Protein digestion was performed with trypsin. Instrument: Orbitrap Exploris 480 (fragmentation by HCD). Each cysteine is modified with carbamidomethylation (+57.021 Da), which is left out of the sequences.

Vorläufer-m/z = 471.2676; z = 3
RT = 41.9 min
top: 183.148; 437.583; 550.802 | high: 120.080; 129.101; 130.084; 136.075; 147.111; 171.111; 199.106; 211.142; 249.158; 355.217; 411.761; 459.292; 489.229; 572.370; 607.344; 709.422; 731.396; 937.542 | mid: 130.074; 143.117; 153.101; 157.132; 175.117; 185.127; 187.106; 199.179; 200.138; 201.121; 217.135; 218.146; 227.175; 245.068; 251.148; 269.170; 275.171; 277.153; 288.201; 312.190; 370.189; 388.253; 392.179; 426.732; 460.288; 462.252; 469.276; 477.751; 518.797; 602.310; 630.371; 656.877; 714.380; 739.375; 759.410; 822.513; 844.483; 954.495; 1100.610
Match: TPLYDLHLALGAK [firm]
Modified residues: none
Chemical formula: C66H106N16O18
Monoisotopic mass: 1410.7871 Da
Error: -4.3 ppm
Intensity explained: 74%
Residues whose order the peaks leave open: none
Explained peaks: 129.101 -> y1-H2O, 130.084 -> y1-NH3, 136.075 -> imm. Y, 147.111 -> y1, 157.132 -> internal-LA-CO, 171.111 -> a2, 183.148 -> internal-PL-CO, 185.127 -> internal-LA, 199.106 -> b2, 200.138 -> y2-H2O, 201.121 -> y2-NH3, 211.142 -> internal-PL, 218.146 -> y2, 249.158 -> internal-LY-CO, 251.148 -> internal-LH, 275.171 -> y3, 277.153 -> internal-LY, 312.190 -> b3, 355.217 -> y7++, 388.253 -> y4, 392.179 -> internal-LYD, 411.761 -> y8++, 437.583 -> y12+++, 459.292 -> y5, 469.276 -> y9++, 489.229 -> internal-PLYD, 550.802 -> y10++, 572.370 -> y6, 602.310 -> internal-PLYDL, 607.344 -> y11++, 709.422 -> y7, 739.375 -> internal-PLYDLH, 822.513 -> y8, 937.542 -> y9, 1100.610 -> y10